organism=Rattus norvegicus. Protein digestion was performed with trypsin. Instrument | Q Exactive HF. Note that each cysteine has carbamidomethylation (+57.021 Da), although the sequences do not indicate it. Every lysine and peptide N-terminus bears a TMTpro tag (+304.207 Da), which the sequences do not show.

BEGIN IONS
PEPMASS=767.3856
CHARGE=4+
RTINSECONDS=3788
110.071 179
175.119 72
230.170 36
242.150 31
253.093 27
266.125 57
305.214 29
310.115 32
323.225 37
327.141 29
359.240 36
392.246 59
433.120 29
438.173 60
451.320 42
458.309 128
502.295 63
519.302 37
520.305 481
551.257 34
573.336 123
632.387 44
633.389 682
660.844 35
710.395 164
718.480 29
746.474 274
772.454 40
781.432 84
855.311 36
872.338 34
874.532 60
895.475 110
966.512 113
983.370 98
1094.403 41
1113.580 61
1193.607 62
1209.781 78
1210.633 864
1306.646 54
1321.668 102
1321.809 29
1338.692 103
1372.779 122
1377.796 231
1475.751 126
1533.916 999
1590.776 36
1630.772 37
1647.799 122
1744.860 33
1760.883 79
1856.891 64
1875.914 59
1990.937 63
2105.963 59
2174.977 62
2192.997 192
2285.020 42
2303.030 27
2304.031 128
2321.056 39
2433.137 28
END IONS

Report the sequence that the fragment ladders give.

The precursor is at m/z 767.3856, its charge is 4+, and its neutral mass is 3065.513 Da.

The y series goes from the C-terminus, and its starting value is water plus a proton (19.018):
y1 175.119: +156.101 = R
y3 359.240: +184.121 = a mass that would fit A + L/I
y4 458.309: +99.069 = V
y5 573.336: +115.027 = D
y6 710.395: +137.059 = H
y7 781.432: +71.037 = A
y8 895.475: +114.043 = N
y9 966.512: +71.037 = A
y10 1113.580: +147.068 = F
y11 1210.633: +97.053 = P
y12 1338.692: +128.059 = Q
y13 1475.751: +137.059 = H
y14 1590.776: +115.025 = D
y15 1647.799: +57.023 = G
y16 1760.883: +113.084 = L/I
y17 1875.914: +115.031 = D
y18 1990.937: +115.023 = D
y19 2105.963: +115.026 = D
y20 2192.997: +87.034 = S
y21 2321.056: +128.059 = Q
From the last y ion up to MH+: 745.46 = an open gap

b series, N-terminal residue first, counted from a proton (1.007):
b1 392.246: +391.239 = S with the terminal +304.21
b2 520.305: +128.059 = Q
b3 633.389: +113.084 = L/I
b4 746.474: +113.085 = L/I
b5 874.532: +128.058 = Q
b(n) 1306.646: +432.114 = an open gap
b(n) 1856.891: +550.245 = an open gap

These singly charged ions give only part of the sequence: SQLLQSDDDLGDHQPFANAHDV[184.121 Da]R. Leu and Ile weigh the same, so both are written L.

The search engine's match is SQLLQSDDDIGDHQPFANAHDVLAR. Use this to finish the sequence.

The gap of 184.121 is LA, calculated 184.121.
The peptide's calculated mass is 3065.513 Da.

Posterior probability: 0.99
Interpreted peaks: [(175.119, "y1 +R"), (359.240, "y3 +LA"), (458.309, "y4 +V"), (573.336, "y5 +D"), (710.395, "y6 +H"), (781.432, "y7 +A"), (895.475, "y8 +N"), (966.512, "y9 +A"), (1113.580, "y10 +F"), (1210.633, "y11 +P"), (1338.692, "y12 +Q"), (1475.751, "y13 +H"), (1590.776, "y14 +D"), (1647.799, "y15 +G"), (1760.883, "y16 +I"), (1875.914, "y17 +D"), (1990.937, "y18 +D"), (2105.963, "y19 +D"), (2192.997, "y20 +S"), (2321.056, "y21 +Q"), (392.246, "b1 +S"), (520.305, "b2 +Q"), (633.389, "b3 +L"), (746.474, "b4 +L"), (874.532, "b5 +Q"), (1306.646, "b9"), (1856.891, "b14"), (1193.607, "y11-17"), (1321.668, "y12-17"), (660.844, "y12-18(2+)"), (1630.772, "y15-17"), (2174.977, "y20-18"), (2303.030, "y21-18"), (2304.031, "y21-17"), (502.295, "b2-18"), (718.480, "a4"), (242.150, "int QL"), (253.093, "int DH"), (266.125, "int HQ"), (310.115, "int GDH"), (433.120, "int SDDD"), (438.173, "int GDHQ"), (110.071, "imm(H)"), (305.214, "cleaved tag")]